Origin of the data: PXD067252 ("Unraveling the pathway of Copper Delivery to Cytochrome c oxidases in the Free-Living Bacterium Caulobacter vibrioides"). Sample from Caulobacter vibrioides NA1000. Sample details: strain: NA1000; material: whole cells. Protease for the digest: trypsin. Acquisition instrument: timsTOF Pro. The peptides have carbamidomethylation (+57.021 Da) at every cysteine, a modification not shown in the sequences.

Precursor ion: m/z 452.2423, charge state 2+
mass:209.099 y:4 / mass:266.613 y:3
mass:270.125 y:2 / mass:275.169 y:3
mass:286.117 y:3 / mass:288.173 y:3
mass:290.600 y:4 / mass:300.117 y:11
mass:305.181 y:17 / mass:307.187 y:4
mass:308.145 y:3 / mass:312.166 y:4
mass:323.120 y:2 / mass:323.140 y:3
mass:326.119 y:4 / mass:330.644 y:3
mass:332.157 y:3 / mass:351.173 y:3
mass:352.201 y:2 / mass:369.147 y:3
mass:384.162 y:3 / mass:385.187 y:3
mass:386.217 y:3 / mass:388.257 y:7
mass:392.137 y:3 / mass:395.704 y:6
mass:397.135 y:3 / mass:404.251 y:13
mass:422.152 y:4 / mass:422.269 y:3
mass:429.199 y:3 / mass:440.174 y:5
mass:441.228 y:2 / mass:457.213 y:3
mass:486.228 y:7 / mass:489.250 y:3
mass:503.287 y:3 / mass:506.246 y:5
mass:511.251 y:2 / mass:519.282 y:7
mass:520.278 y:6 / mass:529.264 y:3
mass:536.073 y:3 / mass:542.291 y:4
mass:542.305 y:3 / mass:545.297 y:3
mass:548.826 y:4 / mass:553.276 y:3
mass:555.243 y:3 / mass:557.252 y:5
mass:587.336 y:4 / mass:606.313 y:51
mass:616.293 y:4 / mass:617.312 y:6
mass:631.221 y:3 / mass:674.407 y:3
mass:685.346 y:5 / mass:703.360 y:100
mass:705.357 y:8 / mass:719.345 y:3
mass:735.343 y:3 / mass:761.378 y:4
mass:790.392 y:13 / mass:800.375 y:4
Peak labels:
305.181	y3 +SAK
404.251	y4 +V
519.282	y5 +D
606.313	y6 +S
703.360	y7 +P
790.392	y8 +S
395.704	y8++
685.346	y7-H2O
300.117	internal PSD
ID: LSPSDVSAK (firm)
Modified residues: none
Chemical formula: C38H66N10O15
Calculated mass: 902.4709 Da
Share of listed intensity explained: 53%
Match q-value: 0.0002
Species: Caulobacter vibrioides
Observed mass: 902.470 Da
Order taken from the database: S7-K9